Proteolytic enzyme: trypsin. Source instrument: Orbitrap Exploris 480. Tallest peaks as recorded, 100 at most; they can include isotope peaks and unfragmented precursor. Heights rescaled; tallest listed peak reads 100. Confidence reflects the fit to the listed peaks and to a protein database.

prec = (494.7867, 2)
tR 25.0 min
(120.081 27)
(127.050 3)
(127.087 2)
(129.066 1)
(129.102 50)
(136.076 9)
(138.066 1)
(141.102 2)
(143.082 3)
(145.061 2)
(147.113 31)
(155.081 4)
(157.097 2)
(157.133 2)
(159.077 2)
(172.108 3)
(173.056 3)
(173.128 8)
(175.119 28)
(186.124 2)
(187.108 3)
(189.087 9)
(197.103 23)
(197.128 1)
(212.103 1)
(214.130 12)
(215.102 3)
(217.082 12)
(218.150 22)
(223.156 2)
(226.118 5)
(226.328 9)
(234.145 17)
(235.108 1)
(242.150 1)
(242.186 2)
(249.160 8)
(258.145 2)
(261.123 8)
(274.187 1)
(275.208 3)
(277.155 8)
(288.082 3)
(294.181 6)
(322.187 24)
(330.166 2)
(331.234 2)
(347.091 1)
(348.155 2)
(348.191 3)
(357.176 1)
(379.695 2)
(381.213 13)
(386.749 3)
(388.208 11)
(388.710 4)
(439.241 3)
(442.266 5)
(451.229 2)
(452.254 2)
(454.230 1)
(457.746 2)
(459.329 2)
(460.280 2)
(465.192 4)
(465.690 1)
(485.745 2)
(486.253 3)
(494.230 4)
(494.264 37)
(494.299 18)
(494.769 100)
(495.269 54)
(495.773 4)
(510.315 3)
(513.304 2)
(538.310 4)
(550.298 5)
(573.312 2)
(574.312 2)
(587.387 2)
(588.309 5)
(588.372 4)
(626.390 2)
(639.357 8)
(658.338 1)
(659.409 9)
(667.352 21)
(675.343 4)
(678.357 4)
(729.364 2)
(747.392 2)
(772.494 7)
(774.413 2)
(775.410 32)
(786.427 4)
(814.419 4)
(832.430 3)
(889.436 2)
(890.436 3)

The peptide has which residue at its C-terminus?
K = lysine.

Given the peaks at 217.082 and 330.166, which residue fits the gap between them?
The gap is 113.084, which matches leucine or isoleucine (L/I), residue mass 113.084.

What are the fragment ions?
y1 147.11; y2 218.15; y3 331.23; y4 460.28; y5 588.37; y6 659.41; y7 772.49; y7++ 386.75; b2 217.08; b3 330.17; b6 658.34; y1-H2O 129.10; y4-H2O 442.27; a2 189.09

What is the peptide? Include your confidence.
SELAKELAK
Estimated probability: 99%
Runners-up: none
Likely interfering peptide: GRPQVEFR (2+), giving y1 175.12; b2 214.13; y2 322.19; b4 439.24; y3 451.23; b5 538.31; y4 550.30; b6 667.35; y5 678.36; y6 775.41; b7 814.42